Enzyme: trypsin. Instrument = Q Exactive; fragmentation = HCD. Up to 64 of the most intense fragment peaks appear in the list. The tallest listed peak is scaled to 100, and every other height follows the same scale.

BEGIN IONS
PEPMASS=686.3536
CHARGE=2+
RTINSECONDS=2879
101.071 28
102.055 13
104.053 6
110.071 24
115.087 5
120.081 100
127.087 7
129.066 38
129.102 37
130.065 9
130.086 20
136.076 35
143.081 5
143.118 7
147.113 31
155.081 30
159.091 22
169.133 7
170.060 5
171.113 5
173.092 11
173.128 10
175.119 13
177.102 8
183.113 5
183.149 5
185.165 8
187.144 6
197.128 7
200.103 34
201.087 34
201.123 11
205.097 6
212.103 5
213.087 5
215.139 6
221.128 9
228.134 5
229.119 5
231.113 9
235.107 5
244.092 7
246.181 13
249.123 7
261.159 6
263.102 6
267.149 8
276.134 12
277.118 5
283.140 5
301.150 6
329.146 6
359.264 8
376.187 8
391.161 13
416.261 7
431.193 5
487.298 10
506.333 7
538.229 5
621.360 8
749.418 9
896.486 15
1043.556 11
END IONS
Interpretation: GAAEFFQDFLVK
Reliability: secure
Formula: C66H94N14O18; Calculated mass: 1370.6871 Da; Error: +4.1 ppm; Backbone bonds with an ion: 10 of 11; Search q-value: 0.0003; Order not fixed by the main ion series: G1-A2
Fragment matches: a2 101.071, imm(E) 102.055, imm(F) 120.081, b2 129.066, y1-H2O 129.102, y1-NH3 130.086, y1 147.113, b3 200.103, y2 246.181, a4 301.150, b4 329.146, y3 359.264, int(DFL) 376.187, int(FQD) 391.161, y4 506.333, int(FFQD) 538.229, y5 621.360, y6 749.418, y7 896.486, y8 1043.556